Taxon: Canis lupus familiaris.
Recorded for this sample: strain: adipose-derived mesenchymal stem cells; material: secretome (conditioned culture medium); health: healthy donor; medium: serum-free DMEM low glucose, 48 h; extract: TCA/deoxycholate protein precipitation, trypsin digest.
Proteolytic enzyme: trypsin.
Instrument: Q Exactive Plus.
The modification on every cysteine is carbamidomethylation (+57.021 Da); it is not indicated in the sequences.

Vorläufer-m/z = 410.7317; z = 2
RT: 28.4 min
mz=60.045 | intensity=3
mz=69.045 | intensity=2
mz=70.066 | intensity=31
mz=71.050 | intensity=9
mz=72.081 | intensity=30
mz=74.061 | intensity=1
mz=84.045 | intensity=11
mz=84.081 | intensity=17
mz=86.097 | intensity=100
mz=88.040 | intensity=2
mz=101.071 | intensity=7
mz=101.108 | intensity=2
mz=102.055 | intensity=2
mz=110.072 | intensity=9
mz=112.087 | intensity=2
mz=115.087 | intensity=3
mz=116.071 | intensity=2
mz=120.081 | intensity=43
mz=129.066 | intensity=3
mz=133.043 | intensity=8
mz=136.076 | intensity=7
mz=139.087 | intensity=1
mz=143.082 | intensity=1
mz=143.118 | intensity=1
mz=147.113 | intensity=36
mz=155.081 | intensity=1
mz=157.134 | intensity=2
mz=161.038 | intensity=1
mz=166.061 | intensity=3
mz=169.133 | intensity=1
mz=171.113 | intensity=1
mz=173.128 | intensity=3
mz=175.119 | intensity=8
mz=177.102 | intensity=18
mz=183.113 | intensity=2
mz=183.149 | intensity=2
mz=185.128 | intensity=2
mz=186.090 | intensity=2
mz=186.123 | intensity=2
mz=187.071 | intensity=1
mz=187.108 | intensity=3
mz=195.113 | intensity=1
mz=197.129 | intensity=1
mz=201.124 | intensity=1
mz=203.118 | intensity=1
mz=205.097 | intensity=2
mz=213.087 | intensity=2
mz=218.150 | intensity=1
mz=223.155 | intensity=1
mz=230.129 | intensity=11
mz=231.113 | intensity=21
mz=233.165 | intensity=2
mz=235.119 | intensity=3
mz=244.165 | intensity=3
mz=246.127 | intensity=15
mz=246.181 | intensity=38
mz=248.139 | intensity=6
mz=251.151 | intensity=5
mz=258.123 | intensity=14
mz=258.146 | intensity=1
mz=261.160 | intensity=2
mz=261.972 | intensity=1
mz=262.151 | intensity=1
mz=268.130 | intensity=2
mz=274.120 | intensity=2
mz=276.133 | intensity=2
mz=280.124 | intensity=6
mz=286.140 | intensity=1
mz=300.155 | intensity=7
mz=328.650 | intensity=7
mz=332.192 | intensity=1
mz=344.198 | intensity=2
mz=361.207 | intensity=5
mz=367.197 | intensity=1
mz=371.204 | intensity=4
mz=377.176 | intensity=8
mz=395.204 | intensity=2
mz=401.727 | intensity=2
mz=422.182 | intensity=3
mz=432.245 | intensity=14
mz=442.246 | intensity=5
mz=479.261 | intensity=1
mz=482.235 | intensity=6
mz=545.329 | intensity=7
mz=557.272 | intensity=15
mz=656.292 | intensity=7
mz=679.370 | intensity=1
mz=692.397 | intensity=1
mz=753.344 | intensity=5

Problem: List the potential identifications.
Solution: QFIADVK 0.99

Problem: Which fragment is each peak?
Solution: [(147.113, "y1"), (246.181, "y2"), (361.207, "y3"), (432.245, "y4"), (545.329, "y5"), (692.397, "y6"), (276.133, "b2"), (258.123, "b2-H2O"), (371.204, "b3-H2O"), (442.246, "b4-H2O"), (557.272, "b5-H2O"), (101.071, "a1"), (248.139, "a2"), (401.727, "prec-H2O++"), (157.134, "internal IA-CO"), (185.128, "internal IA"), (187.071, "internal AD"), (233.165, "internal FI-CO"), (261.160, "internal FI"), (286.140, "internal ADV"), (300.155, "internal IAD"), (72.081, "immonium V"), (84.045, "immonium Q-NH3"), (84.081, "immonium K-NH3"), (86.097, "immonium L/I"), (88.040, "immonium D"), (101.108, "immonium K"), (120.081, "immonium F")]

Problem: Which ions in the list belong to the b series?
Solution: b2.

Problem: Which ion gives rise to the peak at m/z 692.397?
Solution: At m/z 692.397 the ion is y6, which denotes the last 6 residues (FIADVK), charge 1+.

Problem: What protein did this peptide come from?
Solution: Protein SGT1 homolog (SUGT1, A0A8I3ND03), residues 240 to 246 (not unique: other genes encoding it, 1).